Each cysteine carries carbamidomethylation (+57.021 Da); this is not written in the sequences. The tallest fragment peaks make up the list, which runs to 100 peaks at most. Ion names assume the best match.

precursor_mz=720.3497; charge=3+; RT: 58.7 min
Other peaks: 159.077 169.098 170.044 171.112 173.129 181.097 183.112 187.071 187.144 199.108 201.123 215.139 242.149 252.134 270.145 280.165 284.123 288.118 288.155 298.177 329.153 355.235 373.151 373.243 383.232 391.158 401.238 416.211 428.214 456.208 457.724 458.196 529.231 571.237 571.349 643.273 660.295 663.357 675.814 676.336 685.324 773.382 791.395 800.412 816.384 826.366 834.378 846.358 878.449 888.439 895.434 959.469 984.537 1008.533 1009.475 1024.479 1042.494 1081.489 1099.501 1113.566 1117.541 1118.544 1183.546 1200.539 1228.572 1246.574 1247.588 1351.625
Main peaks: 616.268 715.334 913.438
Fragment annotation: 913.438 -> y9, 616.268 -> y6, 715.334 -> y7, 816.384 -> y8, 895.434 -> y9-H2O, 270.145 -> b3-H2O, 529.231 -> y5, 791.395 -> b7, 1099.501 -> y11, 181.097 -> int(PT-H2O), 199.108 -> int(PT), 171.112 -> int(PT-CO), 173.129 -> a2, 456.208 -> int(PATGE), 458.196 -> y4, 391.158 -> int(QFD), 959.469 -> b9, 201.123 -> b2, 1081.489 -> y11-H2O, 1247.588 -> b12+i, 1042.494 -> y10, 187.071 -> int(GE), 159.077 -> int(TG), 288.118 -> int(TGE), 1200.539 -> y12, 383.232 -> b4-H2O, 1246.574 -> b12, 888.439 -> b8, 280.165 -> int(PTV-H2O), 288.155 -> b3, 298.177 -> int(PTV), 373.243 -> a4, 169.098 -> int(PA), 242.149 -> int(IQ), 284.123 -> int(DPA), 1118.544 -> b11+i, 1117.541 -> b11, 773.382 -> b7-H2O, 183.112 -> b2-H2O, 1351.625 -> y14-NH3, 401.238 -> b4, 1228.572 -> b12-H2O, 675.814 -> y14-H2O²⁺, 1024.479 -> y10-H2O, 329.153 -> y3, 416.211 -> int(SSIQ)
Rank 1: LSSIQFDPATGEPTVSAEN[-17.0265]GR
Est. probability: 70%

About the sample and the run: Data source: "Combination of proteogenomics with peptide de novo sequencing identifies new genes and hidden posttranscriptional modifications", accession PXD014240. Sample origin: Sordaria macrospora. Sample details: strain: R19027 (wild type); genotype: wild type; genome: PRJNA391581; material: mycelium; time: 7 days; medium: BMM liquid medium; method: trypsin digestion, pH 8. Enzymatic digestion was performed using trypsin.